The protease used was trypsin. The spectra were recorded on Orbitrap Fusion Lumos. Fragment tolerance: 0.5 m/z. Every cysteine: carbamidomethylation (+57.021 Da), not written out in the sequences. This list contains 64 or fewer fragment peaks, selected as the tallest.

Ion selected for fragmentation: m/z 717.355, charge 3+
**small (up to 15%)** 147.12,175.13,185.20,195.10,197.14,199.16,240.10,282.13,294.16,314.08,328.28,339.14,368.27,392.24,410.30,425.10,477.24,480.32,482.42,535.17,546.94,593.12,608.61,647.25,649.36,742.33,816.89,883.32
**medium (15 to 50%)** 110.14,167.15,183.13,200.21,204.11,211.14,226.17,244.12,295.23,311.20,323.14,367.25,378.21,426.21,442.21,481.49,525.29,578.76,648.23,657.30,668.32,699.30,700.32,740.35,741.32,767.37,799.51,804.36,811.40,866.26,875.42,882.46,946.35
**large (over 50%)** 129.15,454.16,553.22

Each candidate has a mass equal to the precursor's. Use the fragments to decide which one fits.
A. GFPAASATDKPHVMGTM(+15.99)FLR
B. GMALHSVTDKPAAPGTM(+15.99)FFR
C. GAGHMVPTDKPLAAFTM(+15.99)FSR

Selected: C, GAGHMVPTDKPLAAFTM(+15.99)FSR. Matched b and y ions: 3 for A, 2 for B and 13 for C.

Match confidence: 99%
Assignments: 175.13 [y1 +R], 657.30 [y5], 804.36 [y6 +F], 875.42 [y7 +A], 946.35 [y8 +A], 578.76 [y10++ +PL], 700.32 [y12++ +DK], 799.51 [y14++ +PT], 129.15 [b2 +GA], 323.14 [b4 +GH], 454.16 [b5 +M], 553.22 [b6 +V], 244.12 [y2-H2O], 525.29 [a6], 426.21 [a5 or b13+++], 110.14 [imm. H]